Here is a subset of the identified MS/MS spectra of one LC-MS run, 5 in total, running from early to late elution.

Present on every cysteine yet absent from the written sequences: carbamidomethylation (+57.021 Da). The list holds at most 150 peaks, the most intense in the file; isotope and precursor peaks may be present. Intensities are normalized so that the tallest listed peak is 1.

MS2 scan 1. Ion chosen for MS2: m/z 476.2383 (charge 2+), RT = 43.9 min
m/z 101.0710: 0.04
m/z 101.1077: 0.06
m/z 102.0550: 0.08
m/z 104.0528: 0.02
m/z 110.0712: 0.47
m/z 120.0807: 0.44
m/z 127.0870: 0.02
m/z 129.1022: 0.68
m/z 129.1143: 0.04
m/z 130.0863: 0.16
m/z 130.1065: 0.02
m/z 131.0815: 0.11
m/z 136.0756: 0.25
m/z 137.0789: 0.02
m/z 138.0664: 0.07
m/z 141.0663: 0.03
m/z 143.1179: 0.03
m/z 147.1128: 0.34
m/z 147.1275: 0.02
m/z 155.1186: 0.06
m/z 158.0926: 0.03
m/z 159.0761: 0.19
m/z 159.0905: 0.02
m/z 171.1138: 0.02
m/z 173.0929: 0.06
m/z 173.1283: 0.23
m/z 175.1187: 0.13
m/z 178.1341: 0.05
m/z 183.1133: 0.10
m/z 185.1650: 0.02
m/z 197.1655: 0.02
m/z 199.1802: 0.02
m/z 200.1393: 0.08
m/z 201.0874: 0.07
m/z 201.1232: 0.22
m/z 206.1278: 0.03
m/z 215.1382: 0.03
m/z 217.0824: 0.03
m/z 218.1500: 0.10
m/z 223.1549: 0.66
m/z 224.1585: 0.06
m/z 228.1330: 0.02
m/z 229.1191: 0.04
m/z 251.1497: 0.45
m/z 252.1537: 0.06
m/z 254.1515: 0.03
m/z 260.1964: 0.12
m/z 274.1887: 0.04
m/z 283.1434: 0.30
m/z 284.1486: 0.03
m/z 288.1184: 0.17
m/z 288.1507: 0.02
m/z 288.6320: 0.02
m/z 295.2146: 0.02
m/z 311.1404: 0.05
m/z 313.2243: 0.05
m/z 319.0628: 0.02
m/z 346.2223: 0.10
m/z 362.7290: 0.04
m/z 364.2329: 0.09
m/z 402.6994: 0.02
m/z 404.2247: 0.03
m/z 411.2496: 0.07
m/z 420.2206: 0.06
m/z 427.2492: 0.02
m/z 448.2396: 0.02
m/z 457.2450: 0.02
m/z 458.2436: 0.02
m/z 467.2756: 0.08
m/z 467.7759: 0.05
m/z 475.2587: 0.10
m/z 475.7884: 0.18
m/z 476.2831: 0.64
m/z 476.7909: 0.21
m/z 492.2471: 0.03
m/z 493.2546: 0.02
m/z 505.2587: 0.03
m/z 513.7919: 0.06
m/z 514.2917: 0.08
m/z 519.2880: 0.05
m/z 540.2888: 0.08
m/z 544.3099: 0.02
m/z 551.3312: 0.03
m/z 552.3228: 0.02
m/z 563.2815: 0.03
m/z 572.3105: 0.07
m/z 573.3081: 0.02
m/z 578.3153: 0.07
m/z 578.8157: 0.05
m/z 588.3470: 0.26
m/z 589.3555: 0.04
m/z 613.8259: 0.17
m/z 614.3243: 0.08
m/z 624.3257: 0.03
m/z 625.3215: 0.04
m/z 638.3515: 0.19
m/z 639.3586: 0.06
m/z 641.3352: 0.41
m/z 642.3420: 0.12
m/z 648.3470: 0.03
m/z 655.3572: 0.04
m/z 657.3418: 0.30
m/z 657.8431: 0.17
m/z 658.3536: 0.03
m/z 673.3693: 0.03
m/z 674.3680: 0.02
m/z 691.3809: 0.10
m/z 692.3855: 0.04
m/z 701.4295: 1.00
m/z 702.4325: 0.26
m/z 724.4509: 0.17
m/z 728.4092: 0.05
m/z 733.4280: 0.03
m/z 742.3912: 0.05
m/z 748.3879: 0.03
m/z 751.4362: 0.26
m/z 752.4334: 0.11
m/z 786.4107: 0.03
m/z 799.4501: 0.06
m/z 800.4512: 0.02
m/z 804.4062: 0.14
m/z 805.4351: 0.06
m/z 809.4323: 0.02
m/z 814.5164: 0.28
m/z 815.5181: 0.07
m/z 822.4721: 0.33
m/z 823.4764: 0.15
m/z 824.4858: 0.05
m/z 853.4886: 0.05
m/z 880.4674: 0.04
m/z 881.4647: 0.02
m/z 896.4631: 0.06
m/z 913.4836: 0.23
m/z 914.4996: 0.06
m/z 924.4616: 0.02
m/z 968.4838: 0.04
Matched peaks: 175.12 = y1 +R, 274.19 = y2 +V, 411.25 = y3 +H, 540.29 = y4 +E, 641.34 = y5 +T, 804.41 = y6 +Y, 402.70 = y6 2+, 311.14 = b2 +FY, 158.09 = y1-NH3, 283.14 = a2, 102.06 = E immonium, 110.07 = H immonium, 120.08 = F immonium, 129.11 = R immonium, 136.08 = Y immonium, 137.08 = Y immonium isotope, 284.15 = a2 isotope, 642.34 = y5 isotope
Candidate sequences:
1. FYTEHVR: 90%

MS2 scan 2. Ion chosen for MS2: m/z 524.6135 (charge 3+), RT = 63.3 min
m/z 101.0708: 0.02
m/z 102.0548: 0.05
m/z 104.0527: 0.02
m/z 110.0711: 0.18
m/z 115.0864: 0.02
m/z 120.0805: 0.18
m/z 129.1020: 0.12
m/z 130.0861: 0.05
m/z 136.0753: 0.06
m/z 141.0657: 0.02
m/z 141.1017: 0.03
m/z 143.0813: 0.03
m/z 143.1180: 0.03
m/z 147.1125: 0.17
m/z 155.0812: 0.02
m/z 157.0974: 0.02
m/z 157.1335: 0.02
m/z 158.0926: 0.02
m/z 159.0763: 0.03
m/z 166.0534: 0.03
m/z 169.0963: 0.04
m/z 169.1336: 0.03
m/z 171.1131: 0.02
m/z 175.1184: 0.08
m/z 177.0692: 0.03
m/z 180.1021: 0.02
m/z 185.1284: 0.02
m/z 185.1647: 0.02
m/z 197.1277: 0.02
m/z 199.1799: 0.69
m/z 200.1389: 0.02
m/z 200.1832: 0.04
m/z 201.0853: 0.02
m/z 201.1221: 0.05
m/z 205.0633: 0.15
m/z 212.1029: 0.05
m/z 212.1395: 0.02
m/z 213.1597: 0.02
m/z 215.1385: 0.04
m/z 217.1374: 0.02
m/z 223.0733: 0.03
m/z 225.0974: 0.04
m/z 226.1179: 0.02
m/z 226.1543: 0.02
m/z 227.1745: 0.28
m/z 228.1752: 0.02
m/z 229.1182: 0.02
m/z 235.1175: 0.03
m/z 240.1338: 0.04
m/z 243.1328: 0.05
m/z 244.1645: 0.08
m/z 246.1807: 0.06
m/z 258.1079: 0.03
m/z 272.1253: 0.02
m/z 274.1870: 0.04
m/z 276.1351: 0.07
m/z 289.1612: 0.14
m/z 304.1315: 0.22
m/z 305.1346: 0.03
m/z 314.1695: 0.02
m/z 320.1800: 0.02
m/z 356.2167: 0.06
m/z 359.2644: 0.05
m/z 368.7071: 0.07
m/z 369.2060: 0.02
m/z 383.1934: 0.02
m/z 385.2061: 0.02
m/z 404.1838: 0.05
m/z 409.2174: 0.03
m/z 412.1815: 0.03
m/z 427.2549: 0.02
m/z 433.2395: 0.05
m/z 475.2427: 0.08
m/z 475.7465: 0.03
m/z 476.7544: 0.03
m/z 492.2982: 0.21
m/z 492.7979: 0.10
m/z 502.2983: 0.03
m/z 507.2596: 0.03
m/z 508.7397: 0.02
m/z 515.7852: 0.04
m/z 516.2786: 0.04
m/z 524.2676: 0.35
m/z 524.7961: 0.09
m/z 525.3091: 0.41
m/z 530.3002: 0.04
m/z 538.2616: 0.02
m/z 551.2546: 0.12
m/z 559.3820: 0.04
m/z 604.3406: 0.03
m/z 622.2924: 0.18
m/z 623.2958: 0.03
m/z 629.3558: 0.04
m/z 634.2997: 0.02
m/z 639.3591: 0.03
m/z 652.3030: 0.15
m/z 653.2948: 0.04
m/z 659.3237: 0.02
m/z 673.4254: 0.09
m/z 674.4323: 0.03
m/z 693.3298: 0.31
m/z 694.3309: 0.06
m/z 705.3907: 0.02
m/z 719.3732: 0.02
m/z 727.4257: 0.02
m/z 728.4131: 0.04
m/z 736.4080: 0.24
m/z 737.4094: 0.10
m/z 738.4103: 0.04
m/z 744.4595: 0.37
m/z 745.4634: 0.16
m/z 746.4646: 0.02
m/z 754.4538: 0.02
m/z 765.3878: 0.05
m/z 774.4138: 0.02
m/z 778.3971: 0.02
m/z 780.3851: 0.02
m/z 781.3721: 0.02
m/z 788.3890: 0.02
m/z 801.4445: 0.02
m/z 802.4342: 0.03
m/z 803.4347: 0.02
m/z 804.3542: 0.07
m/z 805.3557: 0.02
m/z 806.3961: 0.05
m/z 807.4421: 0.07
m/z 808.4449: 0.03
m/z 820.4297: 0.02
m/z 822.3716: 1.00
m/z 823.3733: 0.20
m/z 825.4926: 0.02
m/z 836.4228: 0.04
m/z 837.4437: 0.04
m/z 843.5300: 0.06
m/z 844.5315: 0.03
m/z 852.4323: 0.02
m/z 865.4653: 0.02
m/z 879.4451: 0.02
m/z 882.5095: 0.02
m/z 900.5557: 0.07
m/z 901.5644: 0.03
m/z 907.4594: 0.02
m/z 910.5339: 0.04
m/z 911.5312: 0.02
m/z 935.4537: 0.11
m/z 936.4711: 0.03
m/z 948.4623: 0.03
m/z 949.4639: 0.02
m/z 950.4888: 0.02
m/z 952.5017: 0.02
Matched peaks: 175.12 = y1 +R, 274.19 = y2 +V, 502.30 = y4 +VE, 639.36 = y5 +H, 320.18 = y5 2+, 736.41 = y6 +P, 368.71 = y6 2+, 807.44 = y7 +A, 225.10 = b2 +HS, 409.22 = b4 +AL, 538.26 = b5 +E, 652.30 = b6 +N, 765.39 = b7 +I, 383.19 = b7 2+, 836.42 = b8 +A, 158.09 = y1-NH3, 719.37 = y6-NH3, 634.30 = b6-H2O, 102.05 = E immonium, 110.07 = H immonium, 369.21 = y6 2+ isotope, 737.41 = y6 isotope, 738.41 = y6 2nd isotope, 808.44 = y7 isotope
Candidate sequences:
1. HSALENIAPHVEVR: 90%

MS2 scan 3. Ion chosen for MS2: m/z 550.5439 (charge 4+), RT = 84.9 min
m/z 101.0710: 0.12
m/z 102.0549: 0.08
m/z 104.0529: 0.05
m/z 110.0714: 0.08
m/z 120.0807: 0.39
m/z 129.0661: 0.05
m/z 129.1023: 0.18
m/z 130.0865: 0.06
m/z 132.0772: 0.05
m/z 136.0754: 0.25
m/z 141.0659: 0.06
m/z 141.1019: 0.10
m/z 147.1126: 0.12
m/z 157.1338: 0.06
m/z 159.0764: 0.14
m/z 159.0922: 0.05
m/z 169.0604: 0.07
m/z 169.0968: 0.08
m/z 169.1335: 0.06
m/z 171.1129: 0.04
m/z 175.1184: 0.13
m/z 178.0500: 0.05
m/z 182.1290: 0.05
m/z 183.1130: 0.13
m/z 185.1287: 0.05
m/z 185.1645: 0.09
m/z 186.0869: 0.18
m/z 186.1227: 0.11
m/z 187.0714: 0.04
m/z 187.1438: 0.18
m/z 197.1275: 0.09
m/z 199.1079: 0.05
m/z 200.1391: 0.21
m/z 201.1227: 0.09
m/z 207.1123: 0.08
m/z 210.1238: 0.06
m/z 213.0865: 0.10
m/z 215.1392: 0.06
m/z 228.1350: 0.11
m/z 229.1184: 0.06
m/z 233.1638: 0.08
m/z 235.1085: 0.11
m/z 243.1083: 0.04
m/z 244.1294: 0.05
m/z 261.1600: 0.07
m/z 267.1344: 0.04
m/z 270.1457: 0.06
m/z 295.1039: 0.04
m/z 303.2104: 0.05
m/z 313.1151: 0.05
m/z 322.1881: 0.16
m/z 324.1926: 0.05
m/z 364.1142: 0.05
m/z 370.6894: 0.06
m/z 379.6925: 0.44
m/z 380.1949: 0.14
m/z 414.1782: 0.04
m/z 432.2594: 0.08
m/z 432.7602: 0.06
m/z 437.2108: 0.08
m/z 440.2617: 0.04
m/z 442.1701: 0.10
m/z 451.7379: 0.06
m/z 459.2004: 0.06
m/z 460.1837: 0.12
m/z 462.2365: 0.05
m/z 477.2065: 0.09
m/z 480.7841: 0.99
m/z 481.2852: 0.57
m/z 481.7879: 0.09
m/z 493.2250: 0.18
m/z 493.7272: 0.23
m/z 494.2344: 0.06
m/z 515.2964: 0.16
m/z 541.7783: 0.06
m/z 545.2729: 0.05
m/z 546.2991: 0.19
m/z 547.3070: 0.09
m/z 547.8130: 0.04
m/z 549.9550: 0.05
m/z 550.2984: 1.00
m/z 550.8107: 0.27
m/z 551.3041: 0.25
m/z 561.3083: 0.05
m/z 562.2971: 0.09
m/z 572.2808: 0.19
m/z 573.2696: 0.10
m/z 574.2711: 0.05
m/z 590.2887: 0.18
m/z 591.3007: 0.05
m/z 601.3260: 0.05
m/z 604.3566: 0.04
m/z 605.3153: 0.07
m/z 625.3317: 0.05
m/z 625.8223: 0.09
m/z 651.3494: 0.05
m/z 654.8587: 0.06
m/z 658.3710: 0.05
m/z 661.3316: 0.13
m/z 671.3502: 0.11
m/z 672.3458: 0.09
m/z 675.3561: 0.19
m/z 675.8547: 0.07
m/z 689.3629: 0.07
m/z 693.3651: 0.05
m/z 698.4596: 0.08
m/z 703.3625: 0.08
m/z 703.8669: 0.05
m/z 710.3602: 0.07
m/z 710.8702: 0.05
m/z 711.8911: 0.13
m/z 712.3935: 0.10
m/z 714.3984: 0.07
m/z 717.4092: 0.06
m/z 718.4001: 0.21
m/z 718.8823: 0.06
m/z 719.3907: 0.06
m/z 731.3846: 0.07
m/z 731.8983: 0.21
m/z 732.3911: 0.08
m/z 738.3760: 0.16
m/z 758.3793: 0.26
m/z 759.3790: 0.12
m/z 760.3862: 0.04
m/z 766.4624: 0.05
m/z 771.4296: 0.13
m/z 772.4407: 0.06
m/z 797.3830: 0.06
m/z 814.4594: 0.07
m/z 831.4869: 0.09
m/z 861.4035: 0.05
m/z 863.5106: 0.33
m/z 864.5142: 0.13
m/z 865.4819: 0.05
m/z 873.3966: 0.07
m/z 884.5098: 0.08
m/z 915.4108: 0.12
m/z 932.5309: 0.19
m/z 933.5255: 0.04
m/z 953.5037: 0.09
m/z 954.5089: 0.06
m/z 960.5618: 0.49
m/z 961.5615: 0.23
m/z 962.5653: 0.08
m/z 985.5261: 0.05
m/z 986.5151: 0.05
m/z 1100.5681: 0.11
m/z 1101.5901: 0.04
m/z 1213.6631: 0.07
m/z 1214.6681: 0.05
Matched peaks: 147.11 = y1 +K, 303.21 = y2 +R, 546.30 = y5 +GAD, 661.33 = y6 +D, 758.38 = y7 +P, 379.69 = y7 2+, 873.40 = y8 +D, 437.21 = y8 2+, 462.24 = y13 3+, 228.14 = b2 +QV, 129.10 = y1-H2O, 130.09 = y1-NH3, 370.69 = y7-H2O 2+, 210.12 = b2-H2O, 324.19 = b3-NH3, 604.36 = b11-NH3 2+, 654.86 = b12-NH3 2+, 711.89 = b13-H2O 2+, 101.07 = a1, 200.14 = a2, 550.30 = prec 4+, 102.05 = E immonium, 120.08 = F immonium, 380.19 = y7 2+ isotope, 547.31 = y5 isotope, 712.39 = b13-H2O 2+ isotope, 759.38 = y7 isotope, 760.39 = y7 2nd isotope
Candidate sequences:
1. QVIFGIRPEALTDPDGADRK selected as M+1: 90%

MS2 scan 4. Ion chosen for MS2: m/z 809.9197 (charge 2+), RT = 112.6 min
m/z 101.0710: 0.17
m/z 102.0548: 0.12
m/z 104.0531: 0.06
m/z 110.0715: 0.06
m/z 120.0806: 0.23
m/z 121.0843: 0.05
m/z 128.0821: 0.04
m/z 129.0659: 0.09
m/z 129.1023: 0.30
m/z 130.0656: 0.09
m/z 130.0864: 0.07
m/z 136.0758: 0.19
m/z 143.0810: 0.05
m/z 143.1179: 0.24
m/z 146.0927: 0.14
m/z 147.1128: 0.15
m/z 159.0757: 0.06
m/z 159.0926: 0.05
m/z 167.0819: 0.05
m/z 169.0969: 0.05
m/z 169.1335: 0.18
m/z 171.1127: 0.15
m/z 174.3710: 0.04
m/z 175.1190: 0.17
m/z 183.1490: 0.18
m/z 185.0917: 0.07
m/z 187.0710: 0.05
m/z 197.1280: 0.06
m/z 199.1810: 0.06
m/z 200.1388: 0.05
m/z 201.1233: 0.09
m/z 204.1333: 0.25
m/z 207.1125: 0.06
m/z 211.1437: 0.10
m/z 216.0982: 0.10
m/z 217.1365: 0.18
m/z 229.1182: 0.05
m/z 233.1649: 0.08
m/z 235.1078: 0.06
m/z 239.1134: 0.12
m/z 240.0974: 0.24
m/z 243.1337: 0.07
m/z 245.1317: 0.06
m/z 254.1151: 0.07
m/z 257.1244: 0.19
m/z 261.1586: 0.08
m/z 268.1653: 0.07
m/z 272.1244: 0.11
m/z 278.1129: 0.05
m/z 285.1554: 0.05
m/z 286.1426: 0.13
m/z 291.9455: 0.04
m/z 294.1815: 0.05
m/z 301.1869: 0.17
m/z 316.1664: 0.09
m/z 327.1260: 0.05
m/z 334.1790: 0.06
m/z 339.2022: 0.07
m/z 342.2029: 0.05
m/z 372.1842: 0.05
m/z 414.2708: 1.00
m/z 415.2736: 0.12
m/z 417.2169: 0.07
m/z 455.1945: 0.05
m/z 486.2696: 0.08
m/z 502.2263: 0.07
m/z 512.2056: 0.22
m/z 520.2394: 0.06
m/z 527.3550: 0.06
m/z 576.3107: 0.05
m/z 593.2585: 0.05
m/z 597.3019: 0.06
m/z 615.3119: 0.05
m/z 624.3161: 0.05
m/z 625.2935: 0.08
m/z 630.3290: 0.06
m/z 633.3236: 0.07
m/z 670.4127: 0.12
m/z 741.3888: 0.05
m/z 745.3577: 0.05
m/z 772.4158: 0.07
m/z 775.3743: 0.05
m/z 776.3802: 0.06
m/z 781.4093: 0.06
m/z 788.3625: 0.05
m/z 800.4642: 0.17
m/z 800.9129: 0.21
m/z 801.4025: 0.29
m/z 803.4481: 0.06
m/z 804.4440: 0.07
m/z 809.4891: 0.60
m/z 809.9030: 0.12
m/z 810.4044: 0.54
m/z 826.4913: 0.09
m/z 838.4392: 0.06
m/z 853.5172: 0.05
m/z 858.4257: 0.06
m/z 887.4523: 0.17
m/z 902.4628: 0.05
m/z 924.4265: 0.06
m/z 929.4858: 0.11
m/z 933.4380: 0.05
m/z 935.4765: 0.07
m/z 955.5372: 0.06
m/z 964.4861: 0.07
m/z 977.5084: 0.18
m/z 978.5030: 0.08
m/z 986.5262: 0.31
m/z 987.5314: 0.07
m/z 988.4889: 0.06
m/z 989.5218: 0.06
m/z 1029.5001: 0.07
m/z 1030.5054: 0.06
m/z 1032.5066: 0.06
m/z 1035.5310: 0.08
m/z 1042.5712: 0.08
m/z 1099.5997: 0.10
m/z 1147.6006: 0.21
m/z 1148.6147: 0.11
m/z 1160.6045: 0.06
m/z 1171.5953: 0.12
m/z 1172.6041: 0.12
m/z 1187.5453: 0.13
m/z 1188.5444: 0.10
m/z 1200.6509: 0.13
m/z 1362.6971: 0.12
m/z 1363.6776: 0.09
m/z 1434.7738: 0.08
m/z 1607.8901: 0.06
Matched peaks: 175.12 = y1 +R, 772.42 = y7, 887.45 = y8 +D, 986.53 = y9 +V, 1099.60 = y10 +I, 1200.65 = y11 +T, 1434.77 = y13 +SF, 185.09 = b2 +PS, 272.12 = b3 +S, 520.24 = b5 +FT, 633.32 = b6 +I, 1032.51 = b10, 167.08 = b2-H2O, 254.12 = b3-H2O, 502.23 = b5-H2O, 615.31 = b6-H2O, 800.91 = prec-H2O 2+, 801.40 = prec-NH3 2+, 342.20 = IDL internal, 120.08 = F immonium, 121.08 = F immonium isotope, 987.53 = y9 isotope
Candidate sequences:
1. PSSFTIVDNAIDLAR: 99%

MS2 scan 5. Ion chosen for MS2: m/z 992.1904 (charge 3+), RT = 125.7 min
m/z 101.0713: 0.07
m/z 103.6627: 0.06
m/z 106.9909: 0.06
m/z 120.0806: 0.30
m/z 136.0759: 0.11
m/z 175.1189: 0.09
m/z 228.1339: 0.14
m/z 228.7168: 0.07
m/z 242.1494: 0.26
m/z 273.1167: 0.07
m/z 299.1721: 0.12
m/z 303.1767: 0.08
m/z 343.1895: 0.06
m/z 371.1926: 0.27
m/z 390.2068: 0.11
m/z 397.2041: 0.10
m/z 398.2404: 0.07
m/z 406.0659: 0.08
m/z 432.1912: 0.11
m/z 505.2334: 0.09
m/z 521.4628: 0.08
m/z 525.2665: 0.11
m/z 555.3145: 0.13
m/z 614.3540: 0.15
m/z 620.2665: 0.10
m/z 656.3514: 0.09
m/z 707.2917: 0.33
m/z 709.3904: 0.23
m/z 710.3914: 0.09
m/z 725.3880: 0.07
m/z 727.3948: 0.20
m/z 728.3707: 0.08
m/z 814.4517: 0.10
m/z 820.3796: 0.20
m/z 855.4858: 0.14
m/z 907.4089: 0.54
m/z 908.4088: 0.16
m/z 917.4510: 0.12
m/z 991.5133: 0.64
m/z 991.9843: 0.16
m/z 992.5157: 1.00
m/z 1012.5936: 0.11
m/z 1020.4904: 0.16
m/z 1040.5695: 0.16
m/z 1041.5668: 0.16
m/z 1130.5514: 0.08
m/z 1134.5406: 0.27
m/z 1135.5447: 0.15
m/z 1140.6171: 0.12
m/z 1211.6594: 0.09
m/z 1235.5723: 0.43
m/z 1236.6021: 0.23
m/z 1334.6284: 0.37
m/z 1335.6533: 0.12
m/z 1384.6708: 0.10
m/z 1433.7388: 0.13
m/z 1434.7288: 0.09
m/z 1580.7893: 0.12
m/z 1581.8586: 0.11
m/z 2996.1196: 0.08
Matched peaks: 175.12 = y1 +R, 303.18 = y3 +GA, 390.21 = y4 +S, 505.23 = y5 +D, 620.27 = y6 +D, 707.29 = y7 +S, 820.38 = y8 +L, 907.41 = y9 +S, 1020.49 = y10 +L, 1134.54 = y11 +N, 1235.57 = y12 +T, 1334.63 = y13 +V, 1433.74 = y14 +V, 1580.79 = y15 +F, 242.15 = b2 +IQ, 371.19 = b3 +E, 555.31 = b5 +LA, 656.35 = b6 +T, 727.39 = b7 +A, 709.39 = b7-H2O, 228.13 = NL internal, 101.07 = Q immonium, 120.08 = F immonium, 710.39 = b7-H2O isotope, 908.41 = y9 isotope, 1135.54 = y11 isotope
Candidate sequences:
1. IQELATAPVGALTGAFVVTNLSLSDDSGAR selected as M+1: 99%

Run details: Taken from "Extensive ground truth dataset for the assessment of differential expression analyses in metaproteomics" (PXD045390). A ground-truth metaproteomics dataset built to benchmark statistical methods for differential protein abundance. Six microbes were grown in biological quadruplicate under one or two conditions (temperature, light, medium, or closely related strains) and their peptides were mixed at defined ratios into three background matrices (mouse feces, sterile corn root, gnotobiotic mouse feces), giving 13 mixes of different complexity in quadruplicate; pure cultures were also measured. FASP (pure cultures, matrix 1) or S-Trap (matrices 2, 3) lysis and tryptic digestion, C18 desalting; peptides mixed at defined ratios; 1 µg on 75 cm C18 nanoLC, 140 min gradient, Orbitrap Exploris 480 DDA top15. Protein cleavage by trypsin. Fragment spectra were generated by HCD and measured on Orbitrap Exploris 480.